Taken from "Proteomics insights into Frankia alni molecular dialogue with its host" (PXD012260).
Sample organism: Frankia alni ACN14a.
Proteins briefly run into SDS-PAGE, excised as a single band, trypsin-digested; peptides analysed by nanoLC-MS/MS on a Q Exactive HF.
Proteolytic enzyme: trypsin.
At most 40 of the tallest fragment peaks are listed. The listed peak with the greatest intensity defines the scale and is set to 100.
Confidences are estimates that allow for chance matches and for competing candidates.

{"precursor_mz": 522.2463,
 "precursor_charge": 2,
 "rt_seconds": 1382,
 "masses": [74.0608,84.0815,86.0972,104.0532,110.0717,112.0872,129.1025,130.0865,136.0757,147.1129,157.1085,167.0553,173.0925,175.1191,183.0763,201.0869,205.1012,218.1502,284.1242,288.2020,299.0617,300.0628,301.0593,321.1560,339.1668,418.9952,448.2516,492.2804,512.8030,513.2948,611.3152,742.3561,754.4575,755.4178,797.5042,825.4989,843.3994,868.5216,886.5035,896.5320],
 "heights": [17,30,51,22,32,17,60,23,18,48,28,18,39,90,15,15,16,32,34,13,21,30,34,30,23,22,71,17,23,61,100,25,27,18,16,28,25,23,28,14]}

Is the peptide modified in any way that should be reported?
No, none.

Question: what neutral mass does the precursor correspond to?
In daltons, 1042.478, from (m/z − 1.00728) × 2.

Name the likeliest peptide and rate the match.
EATMYSSVR, probability 99%

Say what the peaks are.
imm. T: 74.0608
imm. M: 104.0532
imm. R-NH3: 112.0872
imm. Y: 136.0757
y1-H2O: 157.1085
a2: 173.0925
y1: 175.1191
b2-H2O: 183.0763
b2: 201.0869
b3-H2O: 284.1242
y4: 448.2516
y5: 611.3152
y6: 742.3561
y7: 843.3994